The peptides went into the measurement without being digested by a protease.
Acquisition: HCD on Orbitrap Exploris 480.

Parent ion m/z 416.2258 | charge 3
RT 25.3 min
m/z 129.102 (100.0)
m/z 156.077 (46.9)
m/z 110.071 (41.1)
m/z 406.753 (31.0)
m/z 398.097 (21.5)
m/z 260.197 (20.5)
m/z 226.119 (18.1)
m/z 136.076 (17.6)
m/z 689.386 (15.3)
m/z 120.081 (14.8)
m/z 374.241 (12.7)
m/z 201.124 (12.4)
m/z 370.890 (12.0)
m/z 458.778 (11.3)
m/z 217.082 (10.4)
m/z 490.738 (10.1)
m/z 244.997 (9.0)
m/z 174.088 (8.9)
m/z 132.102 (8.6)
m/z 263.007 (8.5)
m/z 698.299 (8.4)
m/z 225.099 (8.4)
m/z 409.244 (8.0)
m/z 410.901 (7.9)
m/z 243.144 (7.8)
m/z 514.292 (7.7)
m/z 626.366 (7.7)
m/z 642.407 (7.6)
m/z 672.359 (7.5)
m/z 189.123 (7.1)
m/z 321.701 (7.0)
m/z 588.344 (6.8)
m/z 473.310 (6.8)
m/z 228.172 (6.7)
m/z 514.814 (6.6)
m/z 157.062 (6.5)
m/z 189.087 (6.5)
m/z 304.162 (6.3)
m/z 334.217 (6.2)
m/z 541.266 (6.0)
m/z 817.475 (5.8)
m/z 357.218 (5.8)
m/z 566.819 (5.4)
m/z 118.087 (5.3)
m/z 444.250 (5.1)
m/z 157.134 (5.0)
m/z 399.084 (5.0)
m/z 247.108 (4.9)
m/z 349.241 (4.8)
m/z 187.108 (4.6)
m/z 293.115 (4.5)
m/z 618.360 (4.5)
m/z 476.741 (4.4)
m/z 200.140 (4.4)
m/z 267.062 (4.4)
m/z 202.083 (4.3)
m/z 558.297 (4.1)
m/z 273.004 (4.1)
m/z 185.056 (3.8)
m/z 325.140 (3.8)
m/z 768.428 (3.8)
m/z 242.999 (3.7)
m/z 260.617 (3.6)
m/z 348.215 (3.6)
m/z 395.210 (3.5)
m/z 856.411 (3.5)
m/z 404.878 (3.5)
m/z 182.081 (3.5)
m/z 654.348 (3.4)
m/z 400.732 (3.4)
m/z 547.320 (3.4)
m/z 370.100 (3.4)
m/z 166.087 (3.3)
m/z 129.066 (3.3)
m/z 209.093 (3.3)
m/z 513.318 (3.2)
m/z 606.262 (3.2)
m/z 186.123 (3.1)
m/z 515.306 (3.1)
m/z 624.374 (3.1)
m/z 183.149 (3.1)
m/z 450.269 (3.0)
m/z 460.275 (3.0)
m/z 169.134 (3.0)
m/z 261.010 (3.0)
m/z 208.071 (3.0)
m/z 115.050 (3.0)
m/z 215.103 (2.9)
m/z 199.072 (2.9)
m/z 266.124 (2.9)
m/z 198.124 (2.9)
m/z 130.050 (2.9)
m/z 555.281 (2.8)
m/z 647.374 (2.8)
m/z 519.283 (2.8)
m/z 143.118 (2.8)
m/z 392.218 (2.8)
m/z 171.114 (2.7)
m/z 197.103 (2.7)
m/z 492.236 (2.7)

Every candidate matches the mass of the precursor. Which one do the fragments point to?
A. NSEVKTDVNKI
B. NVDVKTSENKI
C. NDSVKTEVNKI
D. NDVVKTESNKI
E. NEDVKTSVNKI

Which one? A, NSEVKTDVNKI. The counts of b and y ions that match are 12 for A, 5 for B, 6 for C, 5 for D and 6 for E.

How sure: 0.99
Ion assignments: y1 at 132.102, a2 at 174.088, b2-NH3 at 185.056, b2 at 202.083, y2 at 260.197, y3-NH3 at 357.218, y3 at 374.241, y7-NH3++ at 400.732, y7++ at 409.244, internal SEVK at 444.250, y8-NH3++ at 450.269, y8++ at 458.778, y4 at 473.310, y9-H2O++ at 514.292, b5-NH3 at 541.266, b5 at 558.297, y10++ at 566.819, y5 at 588.344, y6-NH3 at 672.359, y6 at 689.386, y7 at 817.475, b8-NH3 at 856.411